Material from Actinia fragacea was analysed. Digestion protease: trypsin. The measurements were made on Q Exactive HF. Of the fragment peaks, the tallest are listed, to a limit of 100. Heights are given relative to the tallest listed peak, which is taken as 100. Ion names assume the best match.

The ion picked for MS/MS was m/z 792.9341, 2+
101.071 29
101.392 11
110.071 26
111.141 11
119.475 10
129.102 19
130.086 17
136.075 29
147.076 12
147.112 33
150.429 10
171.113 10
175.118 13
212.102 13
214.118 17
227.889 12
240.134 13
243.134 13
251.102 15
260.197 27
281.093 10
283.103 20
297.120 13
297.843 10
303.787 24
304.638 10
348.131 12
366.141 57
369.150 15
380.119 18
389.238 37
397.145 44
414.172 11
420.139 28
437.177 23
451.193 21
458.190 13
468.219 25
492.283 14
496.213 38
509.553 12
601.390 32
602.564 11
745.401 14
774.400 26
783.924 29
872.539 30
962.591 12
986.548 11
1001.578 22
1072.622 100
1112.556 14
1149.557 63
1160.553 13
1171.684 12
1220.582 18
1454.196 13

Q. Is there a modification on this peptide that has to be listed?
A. No, nothing to report.

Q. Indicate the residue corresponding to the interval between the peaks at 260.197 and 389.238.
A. gap=129.041; residue=glutamate (E); residue mass=129.043

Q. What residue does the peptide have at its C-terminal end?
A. K, lysine.

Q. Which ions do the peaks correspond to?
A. 147.112 [y1 +K]; 260.197 [y2 +I]; 389.238 [y3 +E]; 601.390 [y5 +LV]; 872.539 [y8 +GTI]; 1001.578 [y9 +E]; 1072.622 [y10 +A]; 1171.684 [y11 +V]; 414.172 [b4]; 129.102 [y1-H2O]; 130.086 [y1-NH3]; 283.103 [b3-NH3]; 397.145 [b4-NH3]; 496.213 [b5-NH3]; 101.071 [a1]; 783.924 [prec-H2O²⁺]; 171.113 [internal-VA]; 214.118 [internal-NV]; 243.134 [internal-EI]

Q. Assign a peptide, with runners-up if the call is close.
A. QGNNVAEGTILVEIK
Confidence: 99%
Next best: nothing close